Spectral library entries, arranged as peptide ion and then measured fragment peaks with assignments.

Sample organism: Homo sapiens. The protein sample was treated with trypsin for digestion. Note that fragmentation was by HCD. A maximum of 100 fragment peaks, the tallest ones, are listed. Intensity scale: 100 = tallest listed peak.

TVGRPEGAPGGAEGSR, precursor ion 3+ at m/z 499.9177
101.07,7.0 = internal-GA-CO
102.06,1.4 = immonium E
110.07,9.5
127.09,4.0 = internal-PG-CO
128.08,1.2
128.11,1.7
129.07,9.6 = internal-GA
129.10,9.0
130.09,2.1
146.09,1.8
147.11,5.3
155.08,6.5 = internal-PG
159.08,1.4
166.06,2.2
173.13,57.7 = a2
175.12,6.4 = y1
195.08,1.9
197.10,1.7
199.11,1.3
199.14,1.6
201.12,11.9 = b2
203.12,1.6
212.10,9.7 = internal-PGG
220.11,1.1
223.11,1.8
230.11,1.5
237.13,9.3
239.11,5.3
240.10,17.5
244.17,1.6
257.12,1.9
283.14,2.1 = internal-GAPG
319.17,11.4 = y3
323.14,1.5
324.12,4.2
329.68,1.6
338.18,1.4
341.15,5.6
356.67,1.4 = y8-H2O++
363.13,1.3
365.68,94.3 = y8++
370.71,3.4
380.16,3.4
380.21,1.5
384.70,7.5 = b8++
398.16,1.1
407.23,3.5
413.23,3.6
413.72,3.7
414.24,3.8 = b4
437.18,1.4
440.23,1.7 = internal-GRPE
448.22,11.6 = y4
454.20,3.9
462.27,3.1
469.77,5.3
472.22,1.8
486.30,1.5
488.57,2.0
490.75,6.1
491.28,3.6
497.25,1.4
513.28,1.5
514.27,3.9
519.25,4.0 = y5
537.28,1.5
568.28,10.0
570.79,4.5
576.27,23.9 = y6
579.80,4.6
587.35,1.5
600.31,1.5
601.40,3.5
621.32,2.0
625.33,6.6
630.32,1.2
633.30,61.6 = y7
640.30,1.3
640.81,1.6 = y14-NH3++
649.32,100.0 = y14++
658.42,2.0
667.35,1.5
669.33,3.6
671.35,1.2
691.36,11.2
697.36,10.9 = b7
698.85,11.9 = y15++
722.36,2.0
730.35,35.8 = y8
740.41,32.4 = a8
743.44,1.3
750.41,1.4
753.39,1.6
768.40,81.2 = b8
826.44,4.6
865.43,1.6
922.46,5.8
979.49,1.7 = b11
1023.51,1.4
1084.50,1.4 = y12
How sure: 99%

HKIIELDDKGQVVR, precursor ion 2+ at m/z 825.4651
110.07,57.2 = immonium H
110.08,2.2
129.09,3.3
129.10,46.0
138.07,2.5
139.25,1.3
155.09,8.7
161.14,1.5
168.11,2.2
173.69,1.6
175.12,11.7 = y1
186.09,1.5 = internal-GQ
195.58,1.7
197.16,2.8
199.18,2.1
221.14,1.7
227.92,1.8
229.80,1.7
231.12,11.1
248.15,58.6 = b2-H2O
266.16,62.0 = b2
274.19,1.8 = y2
326.20,4.7
356.22,1.9 = internal-IIE
361.23,49.8 = b3-H2O
373.25,2.6 = y3
379.24,32.0 = b3
383.26,2.9
462.81,1.9
464.33,2.1 = a4
474.31,8.4 = b4-H2O
492.32,13.6 = b4
512.31,2.3
542.89,2.4
558.33,20.6 = y5
621.37,10.8 = b5
636.35,3.3 = y11++
669.40,3.1 = y6-NH3
686.43,85.7 = y6
692.89,14.3 = y12++
716.44,4.3 = b6-H2O
734.45,8.6 = b6
756.94,33.6 = y13++
801.45,39.9 = y7
816.46,13.0 = parent-H2O++
816.96,16.0 = parent-NH3++
827.44,3.5
849.47,7.7 = b7
916.48,24.0 = y8
964.51,13.6 = b8
1029.56,32.4 = y9
1092.60,3.7 = b9
1140.59,7.1 = y10-H2O
1158.61,38.8 = y10
1271.69,71.4 = y11
1366.81,3.3
1367.77,3.8
1384.78,90.7 = y12
1385.78,100.0 = y12 13C
1475.82,4.6 = b13
1494.85,2.7 = y13-H2O
1496.86,2.6
How sure: 99%